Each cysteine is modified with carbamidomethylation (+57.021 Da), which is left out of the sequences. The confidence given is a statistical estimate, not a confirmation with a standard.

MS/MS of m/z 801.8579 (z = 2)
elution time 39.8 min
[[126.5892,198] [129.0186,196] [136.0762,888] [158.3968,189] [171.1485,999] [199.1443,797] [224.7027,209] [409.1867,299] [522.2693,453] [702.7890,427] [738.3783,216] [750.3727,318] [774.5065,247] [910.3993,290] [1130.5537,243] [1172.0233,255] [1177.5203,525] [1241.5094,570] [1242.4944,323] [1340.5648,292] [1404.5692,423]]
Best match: VVYGGGCCEVIM[+15.9949]SR, 90%
Molecular formula: C65H107N19O22S3
Mass error: +0.8 ppm
Matched intensity: 62%
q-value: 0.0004
Measured neutral mass: 1601.701 Da
Residues whose order the peaks leave open: G4-V10, M12-R14
Peak assignments:
[[126.5892,198] [?] [129.0186,196] [?] [136.0762,888] [imm Y] [158.3968,189] [?] [171.1485,999] [a2] [199.1443,797] [b2] [224.7027,209] [?] [409.1867,299] [y3] [522.2693,453] [y4] [702.7890,427] [y12^2] [738.3783,216] [?] [750.3727,318] [?] [774.5065,247] [?] [910.3993,290] [?] [1130.5537,243] [?] [1172.0233,255] [?] [1177.5203,525] [?] [1241.5094,570] [y11] [1242.4944,323] [?] [1340.5648,292] [y12-CH4SO] [1404.5692,423] [y12]]

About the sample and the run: Digest: trypsin. Measured on Q Exactive HF.